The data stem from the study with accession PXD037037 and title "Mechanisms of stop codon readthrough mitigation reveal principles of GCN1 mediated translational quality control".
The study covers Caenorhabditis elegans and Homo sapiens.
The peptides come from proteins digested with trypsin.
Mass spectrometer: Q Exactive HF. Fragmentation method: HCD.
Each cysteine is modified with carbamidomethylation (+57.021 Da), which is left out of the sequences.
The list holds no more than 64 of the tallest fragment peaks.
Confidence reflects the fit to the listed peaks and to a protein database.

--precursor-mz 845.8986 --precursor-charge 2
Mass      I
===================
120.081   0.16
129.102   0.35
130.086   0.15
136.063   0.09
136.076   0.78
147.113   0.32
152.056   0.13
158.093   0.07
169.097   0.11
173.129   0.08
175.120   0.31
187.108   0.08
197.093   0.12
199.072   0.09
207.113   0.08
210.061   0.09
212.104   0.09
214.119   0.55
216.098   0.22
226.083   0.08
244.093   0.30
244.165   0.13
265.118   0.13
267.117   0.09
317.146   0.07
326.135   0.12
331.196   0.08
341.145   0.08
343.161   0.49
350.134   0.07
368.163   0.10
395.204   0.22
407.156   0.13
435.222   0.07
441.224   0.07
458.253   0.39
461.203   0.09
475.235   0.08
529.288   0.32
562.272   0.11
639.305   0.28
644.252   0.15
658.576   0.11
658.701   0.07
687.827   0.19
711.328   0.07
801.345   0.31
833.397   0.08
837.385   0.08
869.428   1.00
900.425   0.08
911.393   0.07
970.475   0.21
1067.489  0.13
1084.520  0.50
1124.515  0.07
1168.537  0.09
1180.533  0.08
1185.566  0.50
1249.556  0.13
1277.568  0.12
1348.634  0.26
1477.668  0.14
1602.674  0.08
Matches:
#1 VNEYTNTPNEAPWR, 0.99
Mods: none
Chemical formula: C74H107N21O25
Calculated monoisotopic mass: 1689.7747 Da
Precursor error: +4.7 ppm
Share of listed intensity explained: 62%
Bond coverage: 9 of 13
Source protein: Multidrug resistance protein mrp-7 (mrp-7, Q9U2G5)
Species: Caenorhabditis elegans
Measured neutral mass: 1689.783 Da
Residues whose order the peaks leave open: V1-N2, P8-E10, P12-W13
Matched peaks: 136.08 -> immonium Y | 158.09 -> y_1-NH3 | 169.10 -> internal AP | 175.12 -> y_1 | 197.09 -> b_2-NH3 | 212.10 -> internal PN | 214.12 -> b_2 | 216.10 -> internal TN | 226.08 -> internal NE-H2O | 244.09 -> internal NE | 265.12 -> internal YT | 317.15 -> internal TNT | 326.14 -> b_3-NH3 | 341.15 -> internal PNE | 343.16 -> b_3 | 407.16 -> internal NEY | 435.22 -> y_7²⁺ | 441.22 -> y_3-NH3 | 458.25 -> y_3 | 529.29 -> y_4 | 837.39 -> p-NH3²⁺ | 869.43 -> y_7 | 970.48 -> y_8 | 1067.49 -> y_9-NH3 | 1084.52 -> y_9 | 1168.54 -> y_10-NH3 | 1185.57 -> y_10 | 1348.63 -> y_11 | 1477.67 -> y_12